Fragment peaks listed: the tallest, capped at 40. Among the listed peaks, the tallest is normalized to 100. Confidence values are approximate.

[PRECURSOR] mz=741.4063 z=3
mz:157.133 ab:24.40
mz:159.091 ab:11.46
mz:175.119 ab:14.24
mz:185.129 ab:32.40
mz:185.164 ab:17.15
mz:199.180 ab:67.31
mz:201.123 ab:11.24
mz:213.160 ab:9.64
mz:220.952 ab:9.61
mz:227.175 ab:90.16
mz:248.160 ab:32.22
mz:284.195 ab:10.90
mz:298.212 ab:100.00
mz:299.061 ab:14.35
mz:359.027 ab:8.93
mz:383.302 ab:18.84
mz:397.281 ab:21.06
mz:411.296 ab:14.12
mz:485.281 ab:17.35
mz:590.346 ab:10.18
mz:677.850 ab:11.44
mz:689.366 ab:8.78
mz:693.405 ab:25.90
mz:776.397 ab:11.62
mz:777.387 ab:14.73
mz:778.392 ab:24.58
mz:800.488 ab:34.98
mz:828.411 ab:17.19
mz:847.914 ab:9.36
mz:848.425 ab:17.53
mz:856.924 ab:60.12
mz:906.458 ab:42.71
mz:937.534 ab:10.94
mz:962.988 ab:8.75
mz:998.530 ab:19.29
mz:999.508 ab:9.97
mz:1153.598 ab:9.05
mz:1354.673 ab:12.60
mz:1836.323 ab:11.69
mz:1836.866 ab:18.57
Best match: ILAIVGTAESNSEHPLGTAITK (highly likely)
Molecular formula: C97H164N26O33
Theoretical neutral mass: 2221.1954 Da
Precursor error: +0.7 ppm
Matched intensity: 76%
Backbone bonds with an ion: 10 of 21
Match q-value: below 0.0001
Protein: Copper-transporting ATPase 1 (ATP7A, Q04656)
Location: 1073-1094
Species: Homo sapiens
Labelled peaks: internal-LA-28 = 157.133 | internal-LA = 185.129 | internal-IV-28 = 185.164 | a2 = 199.180 | internal-IV = 213.160 | b2 = 227.175 | y2 = 248.160 | internal-AIV = 284.195 | b3 = 298.212 | a4 = 383.302 | internal-LAIV = 397.281 | b4 = 411.296 | y6 = 590.346 | y13^2 = 677.850 | y8 = 800.488 | y16^2 = 828.411 | y17-18^2 = 847.914 | y17-17^2 = 848.425 | y17^2 = 856.924 | y18^2 = 906.458 | y9 = 937.534 | y19^2 = 962.988 | y20^2 = 998.530 | y13 = 1354.673

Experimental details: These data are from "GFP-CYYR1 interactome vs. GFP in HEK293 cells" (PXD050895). The sample was sourced from Homo sapiens. The proteins underwent trypsin digestion. Fragmentation: HCD; instrument: Q Exactive HF-X.